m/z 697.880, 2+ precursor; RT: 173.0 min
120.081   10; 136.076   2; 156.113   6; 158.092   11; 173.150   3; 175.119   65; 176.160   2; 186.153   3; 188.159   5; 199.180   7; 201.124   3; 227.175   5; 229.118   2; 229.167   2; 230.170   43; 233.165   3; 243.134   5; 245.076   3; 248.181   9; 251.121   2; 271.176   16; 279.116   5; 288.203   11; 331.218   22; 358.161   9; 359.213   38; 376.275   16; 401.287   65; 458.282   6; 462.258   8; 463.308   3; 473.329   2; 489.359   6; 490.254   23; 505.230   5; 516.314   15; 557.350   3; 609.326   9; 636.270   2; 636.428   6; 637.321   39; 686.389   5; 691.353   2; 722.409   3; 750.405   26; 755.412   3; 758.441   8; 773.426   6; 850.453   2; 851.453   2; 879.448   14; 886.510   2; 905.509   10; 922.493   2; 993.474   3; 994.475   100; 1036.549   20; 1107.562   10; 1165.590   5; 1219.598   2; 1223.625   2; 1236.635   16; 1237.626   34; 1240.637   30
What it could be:
  [+229.1629]-EMFLEDILR, 99%
Theoretical neutral mass: 1393.7478 Da | Bond coverage: 8 of 8 | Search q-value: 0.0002 | Organism: Homo sapiens | Precursor neutral mass: 1393.745 Da
Peak identities:
120.081	Imm-F
158.092	y1-NH3
175.119	y1
199.180	internal IL-CO
201.124	internal DI-CO
227.175	internal IL
229.118	internal DI
230.170	whole tag
243.134	internal LE
245.076	internal ED
251.121	internal MF-CO
271.176	y2-NH3
279.116	internal MF
288.203	y2
331.218	a1
358.161	internal LED
359.213	b1
401.287	y3
462.258	a2
490.254	b2
505.230	internal FLED
516.314	y4
609.326	a3
637.321	b3
722.409	a4
750.405	b4
758.441	y6
851.453	a5
879.448	b5
905.509	y7
994.475	b6
1036.549	y8
1107.562	b7

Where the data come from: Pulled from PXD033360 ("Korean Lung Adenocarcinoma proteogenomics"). The biological source of the sample is Homo sapiens. Sample conditions: material: lung tissue; clinical group: never-smoker lung adenocarcinoma without EGFR or ALK alteration; extract: tryptic peptides, high-pH reversed-phase fraction, global proteome; fraction: 17. For digestion, trypsin was used. Spectra were recorded on Q Exactive using HCD fragmentation.